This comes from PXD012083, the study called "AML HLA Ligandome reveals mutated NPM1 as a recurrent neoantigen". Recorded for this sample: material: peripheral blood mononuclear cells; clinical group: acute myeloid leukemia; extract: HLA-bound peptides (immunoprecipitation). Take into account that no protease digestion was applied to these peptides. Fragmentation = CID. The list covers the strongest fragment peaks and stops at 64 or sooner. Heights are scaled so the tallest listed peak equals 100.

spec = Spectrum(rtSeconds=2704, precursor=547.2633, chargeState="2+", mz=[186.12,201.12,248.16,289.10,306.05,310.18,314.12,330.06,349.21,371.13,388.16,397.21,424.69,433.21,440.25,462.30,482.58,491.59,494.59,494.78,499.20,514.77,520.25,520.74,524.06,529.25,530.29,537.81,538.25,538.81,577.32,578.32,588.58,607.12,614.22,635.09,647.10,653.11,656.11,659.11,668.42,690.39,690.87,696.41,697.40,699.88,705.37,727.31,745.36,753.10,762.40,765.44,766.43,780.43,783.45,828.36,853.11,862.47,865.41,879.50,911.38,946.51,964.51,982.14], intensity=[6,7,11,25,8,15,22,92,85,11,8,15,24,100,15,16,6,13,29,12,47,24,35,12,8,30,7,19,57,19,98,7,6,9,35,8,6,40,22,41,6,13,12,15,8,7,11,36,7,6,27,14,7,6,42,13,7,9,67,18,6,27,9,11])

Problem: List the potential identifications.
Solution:
#1 EVCGQDITTK | 99%

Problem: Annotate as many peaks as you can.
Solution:
| m/z | ion |
|---|---|
| 248.16 | y2 |
| 289.10 | internal-CGQ |
| 314.12 | b3-H2O |
| 349.21 | y3 |
| 371.13 | b4-H2O |
| 388.16 | internal-VCGQ |
| 424.69 | y8-NH3++ |
| 433.21 | y8++ |
| 462.30 | y4 |
| 499.20 | b5-H2O |
| 577.32 | y5 |
| 614.22 | b6-H2O |
| 705.37 | y6 |
| 727.31 | b7-H2O |
| 762.40 | y7 |
| 828.36 | b8-H2O |
| 865.41 | y8 |

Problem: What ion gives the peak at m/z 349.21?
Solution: The m/z 349.21 peak is y3, meaning the last 3 residues (TTK), charge 1+.